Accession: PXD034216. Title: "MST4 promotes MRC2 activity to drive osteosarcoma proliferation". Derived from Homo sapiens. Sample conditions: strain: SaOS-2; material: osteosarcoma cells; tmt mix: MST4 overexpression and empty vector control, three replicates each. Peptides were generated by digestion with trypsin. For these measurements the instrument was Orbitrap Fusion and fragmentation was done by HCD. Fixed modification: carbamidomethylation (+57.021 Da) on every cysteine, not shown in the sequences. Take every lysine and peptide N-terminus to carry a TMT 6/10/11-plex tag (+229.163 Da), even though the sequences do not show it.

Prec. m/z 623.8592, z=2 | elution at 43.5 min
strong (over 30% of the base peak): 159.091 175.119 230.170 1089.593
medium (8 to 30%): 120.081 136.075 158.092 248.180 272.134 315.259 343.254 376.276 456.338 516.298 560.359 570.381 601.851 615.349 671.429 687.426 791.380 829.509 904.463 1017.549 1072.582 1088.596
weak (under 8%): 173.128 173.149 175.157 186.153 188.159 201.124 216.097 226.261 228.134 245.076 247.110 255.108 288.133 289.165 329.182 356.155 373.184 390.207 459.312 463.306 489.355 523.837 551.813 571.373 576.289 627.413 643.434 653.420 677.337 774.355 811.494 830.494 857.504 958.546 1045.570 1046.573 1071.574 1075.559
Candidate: LLNTWTNR
ID confidence: 99%
Alternative assignments: none
Calculated monoisotopic mass: 1245.7033 Da
Precursor error: +0.5 ppm
Bonds covered: 7 of 7
Protein: DNA-dependent protein kinase catalytic subunit (PRKDC, P78527)
Location: 3160-3167
Taxon: Homo sapiens
Observed mass: 1245.704 Da
Identified fragments:
158.09	y1-NH3
159.09	imm(W)
175.12	y1
230.17	intact tag
272.13	y2-NH3
289.17	y2
315.26	a1
329.18	int(LNT)
343.25	b1
373.18	y3-NH3
390.21	y3
456.34	b2
570.38	b3
576.29	y4
615.35	parent-NH3(2+)
643.43	a4
653.42	b4-H2O
671.43	b4
677.34	y5
774.36	y6-NH3
791.38	y6
829.51	a5
857.50	b5
904.46	y7
958.55	b6